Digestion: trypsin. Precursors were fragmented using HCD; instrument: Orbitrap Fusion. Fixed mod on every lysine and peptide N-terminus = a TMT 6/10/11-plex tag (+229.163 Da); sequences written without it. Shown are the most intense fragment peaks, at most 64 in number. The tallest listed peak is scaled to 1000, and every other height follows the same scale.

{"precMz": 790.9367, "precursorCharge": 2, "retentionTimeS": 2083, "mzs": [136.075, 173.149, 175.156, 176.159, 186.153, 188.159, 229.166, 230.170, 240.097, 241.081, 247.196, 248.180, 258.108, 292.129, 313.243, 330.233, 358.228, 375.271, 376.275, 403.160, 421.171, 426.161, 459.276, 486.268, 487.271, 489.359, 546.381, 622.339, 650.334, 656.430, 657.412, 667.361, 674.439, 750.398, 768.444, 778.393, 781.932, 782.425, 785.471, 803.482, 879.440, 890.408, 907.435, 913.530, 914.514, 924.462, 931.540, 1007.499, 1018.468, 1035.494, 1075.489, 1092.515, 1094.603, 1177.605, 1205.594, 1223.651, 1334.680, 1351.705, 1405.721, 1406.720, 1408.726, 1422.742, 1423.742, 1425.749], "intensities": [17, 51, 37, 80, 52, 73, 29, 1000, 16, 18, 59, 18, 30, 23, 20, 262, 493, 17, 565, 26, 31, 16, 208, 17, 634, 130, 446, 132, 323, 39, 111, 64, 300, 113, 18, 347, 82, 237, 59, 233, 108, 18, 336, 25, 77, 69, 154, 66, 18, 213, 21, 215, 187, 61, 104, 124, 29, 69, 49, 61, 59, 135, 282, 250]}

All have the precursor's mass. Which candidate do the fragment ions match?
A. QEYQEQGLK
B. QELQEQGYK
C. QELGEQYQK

Choice A (QEYQEQGLK).

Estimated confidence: 99%
Interpreted peaks: {"imm. Y": 136.08, "intact tag": 230.17, "int(QE-H2O)": 240.10, "int(QE)": 258.11, "int(YQ)": 292.13, "a1": 330.23, "b1": 358.23, "y1": 376.28, "int(EYQ-H2O)": 403.16, "int(EYQ)": 421.17, "a2": 459.28, "b2": 487.27, "y2": 489.36, "y3": 546.38, "a3": 622.34, "b3": 650.33, "y4-H2O": 656.43, "y4-NH3": 657.41, "y4": 674.44, "a4": 750.40, "b4": 778.39, "parent-H2O++": 781.93, "parent-NH3++": 782.43, "y5-H2O": 785.47, "y5": 803.48, "a5": 879.44, "b5-NH3": 890.41, "b5": 907.44, "y6-H2O": 913.53, "y6-NH3": 914.51, "y6": 931.54, "a6": 1007.50, "b6-NH3": 1018.47, "b6": 1035.49, "b7-NH3": 1075.49, "b7": 1092.52, "y7": 1094.60, "a8": 1177.61, "b8": 1205.59, "y8": 1223.65}